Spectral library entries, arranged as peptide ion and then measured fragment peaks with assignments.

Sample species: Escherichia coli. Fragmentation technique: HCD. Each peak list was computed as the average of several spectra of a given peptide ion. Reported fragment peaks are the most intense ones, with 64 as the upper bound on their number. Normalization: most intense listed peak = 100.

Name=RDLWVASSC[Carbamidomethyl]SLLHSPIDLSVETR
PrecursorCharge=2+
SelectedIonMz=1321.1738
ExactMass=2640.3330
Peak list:
114.396: 5%
120.081: 6%
124.067: 4%
127.086: 4%
129.102: 3%
136.076: 10%
143.118: 3%
159.091: 7% <imm. W>
169.133: 3%
175.119: 10% <y1>
187.144: 3%
197.103: 4% <int HS-28>
211.144: 4% <int PI>
215.139: 3%
217.136: 3%
223.155: 3% <int LH-28>
225.098: 31% <int HS>
241.117: 17%
242.149: 5%
251.150: 8% <int LH>
258.160: 3% <y2-18>
259.128: 29%
276.166: 23% <y2>
286.154: 5% <int WV>
338.181: 6% <int LHS>
344.219: 3%
372.212: 11%
394.124: 4%
405.208: 3% <y3>
481.276: 8%
509.271: 47%
568.308: 9%
578.291: 4%
591.309: 6% <y5>
596.303: 41%
618.322: 25% <y11-18^2>
627.327: 22% <y11^2>
674.864: 4% <y12-18^2>
675.352: 5% <y12-17^2>
683.869: 3% <y12^2>
686.382: 4% <y6-18>
704.392: 26% <y6>
788.425: 5%
794.452: 14%
803.420: 4%
803.924: 31%
812.438: 11%
812.929: 52%
819.419: 7% <y7>
921.466: 5%
932.505: 4% <y8>
945.011: 3%
952.449: 3%
1029.556: 100% <y9>
1098.575: 4% <y10-18>
1116.588: 78% <y10>
1118.667: 3%
1152.536: 4%
1235.644: 4% <y11-18>
1236.632: 3% <y11-18 13C>
1253.647: 29% <y11>
1338.611: 4%
1343.685: 3%
1349.694: 2% <y12-17>
//
Confidence: 0.99